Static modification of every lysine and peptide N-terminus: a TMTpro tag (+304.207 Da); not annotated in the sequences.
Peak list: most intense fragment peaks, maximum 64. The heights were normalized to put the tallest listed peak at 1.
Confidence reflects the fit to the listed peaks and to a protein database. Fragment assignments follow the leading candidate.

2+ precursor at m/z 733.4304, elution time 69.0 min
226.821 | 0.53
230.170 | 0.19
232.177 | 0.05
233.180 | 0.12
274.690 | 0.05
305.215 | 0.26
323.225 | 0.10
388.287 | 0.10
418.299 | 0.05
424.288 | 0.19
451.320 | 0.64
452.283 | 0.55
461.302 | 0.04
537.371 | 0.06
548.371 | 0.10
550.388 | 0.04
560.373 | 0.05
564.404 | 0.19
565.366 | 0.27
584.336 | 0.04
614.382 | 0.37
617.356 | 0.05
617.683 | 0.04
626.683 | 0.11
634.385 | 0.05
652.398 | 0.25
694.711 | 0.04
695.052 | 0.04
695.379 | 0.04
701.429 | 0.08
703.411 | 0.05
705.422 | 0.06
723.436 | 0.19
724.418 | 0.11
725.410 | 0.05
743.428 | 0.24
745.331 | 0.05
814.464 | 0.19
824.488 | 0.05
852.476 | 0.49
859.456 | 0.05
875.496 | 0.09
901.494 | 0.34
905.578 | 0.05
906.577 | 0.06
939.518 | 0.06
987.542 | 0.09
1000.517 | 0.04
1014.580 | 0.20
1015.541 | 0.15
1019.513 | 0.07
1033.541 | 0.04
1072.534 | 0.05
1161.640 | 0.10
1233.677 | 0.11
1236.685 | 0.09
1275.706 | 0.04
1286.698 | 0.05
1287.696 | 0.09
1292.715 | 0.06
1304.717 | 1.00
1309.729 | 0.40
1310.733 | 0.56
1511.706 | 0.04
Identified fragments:
mz,ion
451.320,y1 +K
614.382,y2 +Y
743.428,y3 +E
814.464,y4 +A
901.494,y5 +S
1014.580,y6 +L
452.283,b1 +F
565.366,b2 +L
652.398,b3 +S
723.436,b4 +A
852.476,b5 +E
1015.541,b6 +Y
725.410,y3-H2O
634.385,b3-H2O
705.422,b4-H2O
424.288,a1
537.371,a2
824.488,a5
987.542,a6
724.418,precursor-H2O 2+
305.215,whole tag
Rank 1: FLSAEYK, near certain
PTMs: only the fixed ones
Molecular formula: C57[13C]14H110N10[15N]4O18
Calculated mass: 1464.8474 Da
Bonds covered: 6 of 6
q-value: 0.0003
Protein: Uracil-DNA glycosylase (ung, Q6MHP0)
Species: Bdellovibrio bacteriovorus
Precursor neutral mass: 1464.846 Da

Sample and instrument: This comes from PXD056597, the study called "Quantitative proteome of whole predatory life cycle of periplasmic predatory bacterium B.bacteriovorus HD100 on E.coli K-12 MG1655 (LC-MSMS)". The analysed material came from Bdellovibrio bacteriovorus HD100. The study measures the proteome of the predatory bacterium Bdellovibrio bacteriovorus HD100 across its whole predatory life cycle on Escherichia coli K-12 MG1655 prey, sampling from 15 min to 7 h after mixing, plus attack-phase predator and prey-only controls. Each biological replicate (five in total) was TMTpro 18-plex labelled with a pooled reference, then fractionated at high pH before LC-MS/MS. Experimental condition: strain: HD100 and K-12 MG1655; material: cell pellet; genotype: wild type; medium: Ca/HEPES buffer. The protease used was trypsin. The measurements were made on Orbitrap Fusion Lumos.